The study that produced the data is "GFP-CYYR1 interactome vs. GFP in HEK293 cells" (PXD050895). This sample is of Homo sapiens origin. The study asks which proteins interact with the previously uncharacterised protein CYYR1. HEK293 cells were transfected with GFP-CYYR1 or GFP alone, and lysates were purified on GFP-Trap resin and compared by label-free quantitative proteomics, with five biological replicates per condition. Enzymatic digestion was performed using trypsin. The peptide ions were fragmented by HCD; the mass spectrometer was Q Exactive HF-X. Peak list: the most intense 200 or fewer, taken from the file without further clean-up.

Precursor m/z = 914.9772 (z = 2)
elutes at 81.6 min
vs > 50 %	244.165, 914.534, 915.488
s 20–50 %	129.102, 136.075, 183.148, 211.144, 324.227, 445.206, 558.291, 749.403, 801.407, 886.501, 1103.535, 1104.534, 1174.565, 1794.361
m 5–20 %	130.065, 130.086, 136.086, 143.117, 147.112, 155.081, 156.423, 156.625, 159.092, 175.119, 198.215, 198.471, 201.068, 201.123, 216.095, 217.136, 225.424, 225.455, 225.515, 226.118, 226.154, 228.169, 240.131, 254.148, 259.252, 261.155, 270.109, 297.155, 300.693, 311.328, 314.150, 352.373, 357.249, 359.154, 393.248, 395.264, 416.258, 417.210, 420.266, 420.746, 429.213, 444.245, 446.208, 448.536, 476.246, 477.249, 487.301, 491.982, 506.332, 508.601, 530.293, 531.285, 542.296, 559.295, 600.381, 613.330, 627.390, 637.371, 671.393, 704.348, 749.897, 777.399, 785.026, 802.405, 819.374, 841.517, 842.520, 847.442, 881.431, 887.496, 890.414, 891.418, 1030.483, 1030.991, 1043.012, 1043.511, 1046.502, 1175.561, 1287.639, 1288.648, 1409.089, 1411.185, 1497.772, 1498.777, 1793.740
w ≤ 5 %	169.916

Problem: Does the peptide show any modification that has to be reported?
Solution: No, none.

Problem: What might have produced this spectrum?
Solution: MSLPLLAGGVADDINTNK
P(correct): 99%

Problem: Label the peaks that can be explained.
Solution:
| m/z | ion |
|---|---|
| 129.102 | y1-H2O |
| 130.086 | y1-NH3 |
| 147.112 | y1 |
| 201.068 | b2-H2O |
| 261.155 | y2 |
| 314.150 | b3-H2O |
| 324.227 | LPL internal |
| 395.264 | PLLA internal |
| 429.213 | b4 |
| 476.246 | y4 |
| 542.296 | b5 |
| 637.371 | b6-H2O |
| 704.348 | y6 |
| 749.403 | y15(2+) |
| 819.374 | y7 |
| 890.414 | y8 |
| 891.418 | y8 M+1 |
| 1046.502 | y10 |
| 1103.535 | y11 |
| 1104.534 | y11 M+1 |
| 1174.565 | y12 |
| 1175.561 | y12 M+1 |
| 1287.639 | y13 |
| 1288.648 | y13 M+1 |
| 1497.772 | y15 |
| 1498.777 | y15 M+1 |

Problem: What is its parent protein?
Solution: Disks large-associated protein 5 (DLGAP5, Q15398), residues 724 to 741.